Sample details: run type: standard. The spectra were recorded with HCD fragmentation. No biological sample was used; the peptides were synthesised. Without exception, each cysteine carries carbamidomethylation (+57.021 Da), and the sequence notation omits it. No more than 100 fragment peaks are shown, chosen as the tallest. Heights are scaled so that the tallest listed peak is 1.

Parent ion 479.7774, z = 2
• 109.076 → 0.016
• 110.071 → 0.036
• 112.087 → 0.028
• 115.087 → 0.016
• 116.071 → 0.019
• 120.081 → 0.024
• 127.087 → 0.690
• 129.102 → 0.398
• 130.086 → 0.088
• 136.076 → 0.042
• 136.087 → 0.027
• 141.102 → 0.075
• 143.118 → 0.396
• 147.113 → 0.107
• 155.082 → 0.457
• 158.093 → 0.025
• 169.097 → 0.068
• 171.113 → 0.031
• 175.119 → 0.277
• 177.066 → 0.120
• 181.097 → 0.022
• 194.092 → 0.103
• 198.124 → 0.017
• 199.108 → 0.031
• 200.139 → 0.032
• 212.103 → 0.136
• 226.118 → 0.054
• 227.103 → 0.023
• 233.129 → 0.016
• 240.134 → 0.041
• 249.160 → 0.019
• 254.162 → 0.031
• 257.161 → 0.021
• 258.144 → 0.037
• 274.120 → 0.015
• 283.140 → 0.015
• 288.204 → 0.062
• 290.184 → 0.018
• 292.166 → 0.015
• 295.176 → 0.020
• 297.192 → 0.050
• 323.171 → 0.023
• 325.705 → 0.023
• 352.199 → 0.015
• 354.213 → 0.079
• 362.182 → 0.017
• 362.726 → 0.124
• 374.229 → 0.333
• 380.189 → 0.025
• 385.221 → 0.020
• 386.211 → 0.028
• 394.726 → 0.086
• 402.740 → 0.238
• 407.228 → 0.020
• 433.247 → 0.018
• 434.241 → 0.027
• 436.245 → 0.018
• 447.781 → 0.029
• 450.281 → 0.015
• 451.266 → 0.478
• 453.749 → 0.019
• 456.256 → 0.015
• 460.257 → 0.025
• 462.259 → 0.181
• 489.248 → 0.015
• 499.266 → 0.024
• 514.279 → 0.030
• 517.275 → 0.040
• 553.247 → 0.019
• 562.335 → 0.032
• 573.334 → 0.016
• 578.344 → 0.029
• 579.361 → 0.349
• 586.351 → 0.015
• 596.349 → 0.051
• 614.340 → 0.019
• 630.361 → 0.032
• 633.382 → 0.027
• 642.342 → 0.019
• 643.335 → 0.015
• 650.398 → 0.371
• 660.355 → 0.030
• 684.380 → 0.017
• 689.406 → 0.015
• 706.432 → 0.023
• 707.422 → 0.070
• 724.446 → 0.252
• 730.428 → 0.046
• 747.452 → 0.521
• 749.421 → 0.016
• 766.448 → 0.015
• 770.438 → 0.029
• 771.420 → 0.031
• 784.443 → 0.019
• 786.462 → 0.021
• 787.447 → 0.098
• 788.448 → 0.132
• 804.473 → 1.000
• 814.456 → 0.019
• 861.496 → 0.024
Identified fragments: 175.119 is y1 +R, 288.204 is y2 +L, 451.266 is y3 +Y, 579.361 is y4 +K, 290.184 is y4²⁺, 650.398 is y5 +A, 325.705 is y5²⁺, 747.452 is y6 +P, 374.229 is y6²⁺, 804.473 is y7 +G, 402.740 is y7²⁺, 155.082 is b2 +GP, 212.103 is b3 +G, 380.189 is b5 +PA, 784.443 is b8 +KYL, 158.093 is y1-NH3, 434.241 is y3-NH3, 562.335 is y4-NH3, 730.428 is y6-NH3, 787.447 is y7-NH3, 194.092 is b3-H2O, 362.182 is b5-H2O, 127.087 is a2, 352.199 is a5, 141.102 is int(PA-CO), 169.097 is int(PA), 200.139 is int(AK), 226.118 is int(GPA), 292.166 is int(KY), 297.192 is int(PAK), 323.171 is int(PGPA), 354.213 is int(GPAK), 460.257 is int(PAKY), 112.087 is immonium R-NH3, 136.076 is immonium Y
Candidate sequences:
1. GPGPAKYLR (secure, 99%)
Theoretical neutral mass: 957.5396 Da; Mass error: +0.7 ppm; Explained intensity: 65%; Cleavages seen: 7 of 8; Residues the ladder does not order: G1-P2